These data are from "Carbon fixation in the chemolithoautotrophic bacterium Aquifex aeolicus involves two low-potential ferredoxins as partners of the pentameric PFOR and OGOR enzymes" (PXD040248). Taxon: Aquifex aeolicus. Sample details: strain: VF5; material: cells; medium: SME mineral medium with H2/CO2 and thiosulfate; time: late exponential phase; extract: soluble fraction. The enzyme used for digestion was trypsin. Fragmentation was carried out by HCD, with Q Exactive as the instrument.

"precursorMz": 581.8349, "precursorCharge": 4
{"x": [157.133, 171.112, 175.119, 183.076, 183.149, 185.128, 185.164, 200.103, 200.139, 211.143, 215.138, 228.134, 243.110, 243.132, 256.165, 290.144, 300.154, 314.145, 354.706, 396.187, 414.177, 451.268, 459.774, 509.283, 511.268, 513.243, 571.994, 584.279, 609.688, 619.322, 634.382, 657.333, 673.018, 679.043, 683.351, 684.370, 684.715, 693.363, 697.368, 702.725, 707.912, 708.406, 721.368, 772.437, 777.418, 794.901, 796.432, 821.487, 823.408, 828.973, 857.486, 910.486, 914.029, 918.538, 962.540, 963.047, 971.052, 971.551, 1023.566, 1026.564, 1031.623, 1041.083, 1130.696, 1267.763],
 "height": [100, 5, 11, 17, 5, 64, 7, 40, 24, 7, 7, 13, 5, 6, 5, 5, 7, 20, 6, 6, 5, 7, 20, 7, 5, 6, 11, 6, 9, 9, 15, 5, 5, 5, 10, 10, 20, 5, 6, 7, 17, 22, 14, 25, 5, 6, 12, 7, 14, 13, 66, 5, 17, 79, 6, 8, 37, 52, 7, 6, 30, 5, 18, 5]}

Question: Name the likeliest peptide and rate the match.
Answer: ALAQNLGIEFHVIPIKEIYR (prob. 99%)

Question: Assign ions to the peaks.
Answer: a2 = 157.133 | int. LG = 171.112 | y1 = 175.119 | int. IP-CO = 183.149 | b2 = 185.128 | int. AQ = 200.103 | int. NL-CO = 200.139 | int. IP = 211.143 | int. IE-CO = 215.138 | int. NL = 228.134 | int. QN = 243.110 | int. IE = 243.132 | b3 = 256.165 | int. GIE = 300.154 | int. AQN = 314.145 | y5(2+) = 354.706 | int. EFH = 414.177 | y3 = 451.268 | y7(2+) = 459.774 | int. EFHV = 513.243 | y14(3+) = 571.994 | y15(3+) = 609.688 | y10(2+) = 634.382 | y11(2+) = 707.912 | y5 = 708.406 | y12(2+) = 772.437 | y6 = 821.487 | y13(2+) = 828.973 | y14(2+) = 857.486 | y15(2+) = 914.029 | y7 = 918.538 | y16-NH3(2+) = 962.540 | y16-NH3(2+) iso1 = 963.047 | y16(2+) = 971.052 | y16(2+) iso1 = 971.551 | y17-NH3(2+) = 1026.564 | y8 = 1031.623 | y9 = 1130.696 | y10 = 1267.763

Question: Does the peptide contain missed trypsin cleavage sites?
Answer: Yes, 1: after K16.

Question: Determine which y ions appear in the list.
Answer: y1, y3, y5, y6, y7, y8, y9, y10, y11, y12, y13, y14, y15 and y16.